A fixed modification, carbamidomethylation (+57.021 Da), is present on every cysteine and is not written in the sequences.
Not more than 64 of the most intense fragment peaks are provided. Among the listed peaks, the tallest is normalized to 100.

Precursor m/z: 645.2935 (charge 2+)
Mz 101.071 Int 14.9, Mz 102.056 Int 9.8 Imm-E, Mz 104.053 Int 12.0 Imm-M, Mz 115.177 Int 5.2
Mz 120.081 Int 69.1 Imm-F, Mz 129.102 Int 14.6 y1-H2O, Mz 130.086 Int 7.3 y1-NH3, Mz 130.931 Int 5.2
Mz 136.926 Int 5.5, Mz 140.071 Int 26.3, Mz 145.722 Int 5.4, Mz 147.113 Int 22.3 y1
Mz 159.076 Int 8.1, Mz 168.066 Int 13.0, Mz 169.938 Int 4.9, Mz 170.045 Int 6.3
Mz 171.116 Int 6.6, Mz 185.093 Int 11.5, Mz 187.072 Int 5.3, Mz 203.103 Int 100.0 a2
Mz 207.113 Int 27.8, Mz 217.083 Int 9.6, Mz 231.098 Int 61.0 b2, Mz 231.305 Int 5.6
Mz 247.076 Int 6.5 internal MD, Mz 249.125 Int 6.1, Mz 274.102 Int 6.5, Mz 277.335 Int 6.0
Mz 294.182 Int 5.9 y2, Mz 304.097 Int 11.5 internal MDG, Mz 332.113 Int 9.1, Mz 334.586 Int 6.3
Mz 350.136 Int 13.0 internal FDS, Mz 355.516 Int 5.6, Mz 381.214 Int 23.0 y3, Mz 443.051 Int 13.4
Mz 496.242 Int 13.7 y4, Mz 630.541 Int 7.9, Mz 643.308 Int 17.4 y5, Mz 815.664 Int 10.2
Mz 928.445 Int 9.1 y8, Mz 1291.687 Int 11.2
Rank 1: TEMDGIFDSFK
Reliability: 99%
Monoisotopic mass: 1288.5646 Da
Precursor mass error: +6.1 ppm
Bond coverage: 7 of 10
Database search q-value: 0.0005
From protein: Outer membrane protein assembly factor BamA (HMPREF9195_01345, A0AA87NRY2)
Residues: 46-56
Order not fixed by the main ion series: T1-E2, D4-I6

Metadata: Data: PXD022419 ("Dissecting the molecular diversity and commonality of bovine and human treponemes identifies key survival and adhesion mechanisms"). Digestion enzyme: trypsin. Measured on Q Exactive.